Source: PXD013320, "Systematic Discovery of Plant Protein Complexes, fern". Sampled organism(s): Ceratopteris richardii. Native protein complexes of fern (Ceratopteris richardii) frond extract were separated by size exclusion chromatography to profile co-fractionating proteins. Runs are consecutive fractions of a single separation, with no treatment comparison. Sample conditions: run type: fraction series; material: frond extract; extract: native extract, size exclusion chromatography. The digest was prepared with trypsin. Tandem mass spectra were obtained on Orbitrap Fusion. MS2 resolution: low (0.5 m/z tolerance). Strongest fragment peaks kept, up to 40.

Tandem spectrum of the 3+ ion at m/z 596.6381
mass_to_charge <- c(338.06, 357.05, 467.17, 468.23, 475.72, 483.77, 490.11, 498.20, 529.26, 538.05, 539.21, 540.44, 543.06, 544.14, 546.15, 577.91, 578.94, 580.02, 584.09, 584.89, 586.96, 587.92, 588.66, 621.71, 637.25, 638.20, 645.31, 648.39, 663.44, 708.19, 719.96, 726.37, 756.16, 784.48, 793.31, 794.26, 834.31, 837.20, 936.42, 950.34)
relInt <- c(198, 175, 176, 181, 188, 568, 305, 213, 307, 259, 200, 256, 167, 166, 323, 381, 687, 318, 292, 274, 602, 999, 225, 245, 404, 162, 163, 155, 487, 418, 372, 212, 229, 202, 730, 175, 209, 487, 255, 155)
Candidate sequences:
1) SDFLSLHMPLTPSTNK - very likely, 90%
Mods: none
Elemental formula: C79H126N20O25S
Calculated monoisotopic mass: 1786.8924 Da
Precursor mass error: +0.1 ppm
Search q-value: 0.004
From protein: D-3-phosphoglycerate dehydrogenase (KP509_37G066600, A0A8T2Q8V3)
Location: 278-293
Measured neutral mass: 1786.892 Da
Peak annotations:
| m/z | ion |
|---|---|
| 529.26 | y14^3 or y5-NH3 |
| 546.15 | y5 |
| 621.71 | b11^2 |
| 645.31 | b6-H2O |
| 663.44 | y12^2 or b6 |
| 719.96 | y13^2 |
| 793.31 | y14^2 |